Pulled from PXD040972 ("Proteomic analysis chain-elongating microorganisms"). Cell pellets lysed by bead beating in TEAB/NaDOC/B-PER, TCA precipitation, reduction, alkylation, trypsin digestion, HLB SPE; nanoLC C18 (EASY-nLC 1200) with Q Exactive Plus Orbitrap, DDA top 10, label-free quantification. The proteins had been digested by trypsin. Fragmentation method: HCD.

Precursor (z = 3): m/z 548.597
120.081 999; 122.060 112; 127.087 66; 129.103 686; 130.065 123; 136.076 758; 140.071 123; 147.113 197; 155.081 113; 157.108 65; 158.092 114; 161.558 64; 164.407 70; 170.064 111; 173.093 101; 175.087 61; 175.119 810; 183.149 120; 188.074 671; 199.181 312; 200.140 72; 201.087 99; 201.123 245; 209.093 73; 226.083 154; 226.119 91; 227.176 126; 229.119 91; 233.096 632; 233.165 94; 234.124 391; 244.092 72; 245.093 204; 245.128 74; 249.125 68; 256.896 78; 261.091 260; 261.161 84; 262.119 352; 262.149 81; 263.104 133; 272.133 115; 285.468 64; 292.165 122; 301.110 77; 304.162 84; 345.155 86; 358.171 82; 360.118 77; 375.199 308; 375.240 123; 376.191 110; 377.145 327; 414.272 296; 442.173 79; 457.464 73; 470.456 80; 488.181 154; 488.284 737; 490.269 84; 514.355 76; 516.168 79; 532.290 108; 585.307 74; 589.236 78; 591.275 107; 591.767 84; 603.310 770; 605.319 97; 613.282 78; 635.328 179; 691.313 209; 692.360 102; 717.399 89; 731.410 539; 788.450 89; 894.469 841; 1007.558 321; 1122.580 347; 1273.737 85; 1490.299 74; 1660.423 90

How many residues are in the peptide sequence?
It has 13 residues.

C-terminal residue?
Arginine (R)

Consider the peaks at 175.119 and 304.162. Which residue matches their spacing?
The observed gap, 129.043, agrees with the residue mass of glutamate (E), 129.043.

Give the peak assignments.
  175.12 y1 +R
  304.16 y2 +E
  375.20 y3 +A
  488.28 y4 +I
  603.31 y5 +D
  731.41 y6 +K
  894.47 y7 +Y
  1007.56 y8 +I
  1122.58 y9 +D
  635.33 y10^2+ +F
  261.09 b2 +ME
  157.11 y1-H2O
  158.09 y1-NH3
  358.17 y3-NH3
  233.10 a2
  173.09 internal-AE-CO
  201.09 internal-AE
  201.12 internal-DI-CO
  226.08 internal-EN-H2O
  229.12 internal-DI
  234.12 internal-NF-CO
  244.09 internal-EN
  262.12 internal-NF
  263.10 internal-FD
  292.17 internal-YK
  377.15 internal-NFD
  120.08 immonium F
  136.08 immonium Y

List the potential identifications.
MENFDIYKDIAER (prob. 0.99)

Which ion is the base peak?
Peak m/z 120.081 -> immonium F: the immonium ion of phenylalanine.